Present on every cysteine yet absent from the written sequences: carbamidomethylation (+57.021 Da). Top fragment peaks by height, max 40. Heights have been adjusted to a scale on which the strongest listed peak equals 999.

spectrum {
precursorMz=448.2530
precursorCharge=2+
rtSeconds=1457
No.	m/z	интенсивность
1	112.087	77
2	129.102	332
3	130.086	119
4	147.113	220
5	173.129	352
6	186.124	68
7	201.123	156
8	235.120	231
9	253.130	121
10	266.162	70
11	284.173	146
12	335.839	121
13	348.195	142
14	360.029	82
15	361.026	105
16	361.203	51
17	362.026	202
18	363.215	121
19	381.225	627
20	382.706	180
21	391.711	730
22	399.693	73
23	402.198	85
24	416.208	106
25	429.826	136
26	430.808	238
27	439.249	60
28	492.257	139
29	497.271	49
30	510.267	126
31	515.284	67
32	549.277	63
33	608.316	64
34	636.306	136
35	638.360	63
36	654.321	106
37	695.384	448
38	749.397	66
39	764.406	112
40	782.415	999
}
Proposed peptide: ISGKEPHK
Reliability: about even, 50%
Close rivals: LSGKEPHK (about even, 50%)
Mass alone cannot separate the I and L versions.
Observed mass: 894.491 Da
Annotated peaks for the first candidate: y1 147.113 | y2 284.173 | y3 381.225 | y4 510.267 | y5 638.360 | y6 695.384 | y6²⁺ 348.195 | y7 782.415 | y7²⁺ 391.711 | b2 201.123 | b5 515.284 | b7 749.397 | y1-H2O 129.102 | y1-NH3 130.086 | y2-H2O 266.162 | y3-H2O 363.215 | y4-H2O 492.257 | y7-H2O 764.406 | y7-H2O²⁺ 382.706 | b5-H2O 497.271 | a2 173.129 | precursor-H2O²⁺ 439.249 | int. GK 186.124 | int. PH 235.120 | int. SGKE 402.198

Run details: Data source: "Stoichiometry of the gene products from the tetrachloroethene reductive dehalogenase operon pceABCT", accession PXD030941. Organism(s): Dehalobacter restrictus. Protein digestion was performed with trypsin. Recorded with HCD fragmentation (instrument: Orbitrap Exploris 480).